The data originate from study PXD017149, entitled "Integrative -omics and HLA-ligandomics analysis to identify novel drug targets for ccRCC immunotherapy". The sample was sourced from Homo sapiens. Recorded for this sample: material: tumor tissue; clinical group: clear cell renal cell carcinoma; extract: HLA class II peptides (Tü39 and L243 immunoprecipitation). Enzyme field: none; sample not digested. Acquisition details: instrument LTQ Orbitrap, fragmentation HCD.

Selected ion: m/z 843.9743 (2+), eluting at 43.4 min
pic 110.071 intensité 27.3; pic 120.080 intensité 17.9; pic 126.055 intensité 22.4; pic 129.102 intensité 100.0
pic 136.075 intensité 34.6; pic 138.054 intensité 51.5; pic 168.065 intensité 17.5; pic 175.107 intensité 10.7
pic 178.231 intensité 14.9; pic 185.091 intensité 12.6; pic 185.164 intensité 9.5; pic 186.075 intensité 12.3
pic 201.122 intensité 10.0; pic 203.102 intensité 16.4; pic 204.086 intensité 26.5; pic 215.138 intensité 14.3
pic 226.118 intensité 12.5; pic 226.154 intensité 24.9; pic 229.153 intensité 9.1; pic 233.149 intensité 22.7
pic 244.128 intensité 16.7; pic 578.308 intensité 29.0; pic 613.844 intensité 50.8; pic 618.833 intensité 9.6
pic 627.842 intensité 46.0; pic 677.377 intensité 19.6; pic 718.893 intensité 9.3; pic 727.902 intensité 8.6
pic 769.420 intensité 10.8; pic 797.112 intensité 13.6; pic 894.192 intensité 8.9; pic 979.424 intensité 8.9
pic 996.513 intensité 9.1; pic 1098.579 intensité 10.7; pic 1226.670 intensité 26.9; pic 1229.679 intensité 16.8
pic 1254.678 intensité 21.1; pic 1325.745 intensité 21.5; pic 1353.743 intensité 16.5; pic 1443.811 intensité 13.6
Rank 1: KDTLTSRPAQGVVTTL - 90%
PTMs: none | Formula: C72H127N21O25 | Calculated mass: 1685.9312 Da | Error: +1.7 ppm | Intensity explained: 36% | Backbone bonds with an ion: 7 of 15 | Protein: Fibronectin (FN1, P02751) | Protein positions: 1887-1902 | Species: Homo sapiens
Ions assigned: 627.842 (b12++), 578.308 (b11++), 233.149 (y2+), 1325.745 (y13-NH3+), 1254.678 (b12+), 677.377 (b13++), 1229.679 (y12+), 244.128 (b2+), 1353.743 (b13+), 215.138 (y2-H2O+), 1443.811 (y14+), 226.118 (b2-H2O+), 769.420 (b15-H2O++), 1098.579 (b10+), 618.833 (b12-H2O++), 718.893 (b14-H2O++), 727.902 (b14++)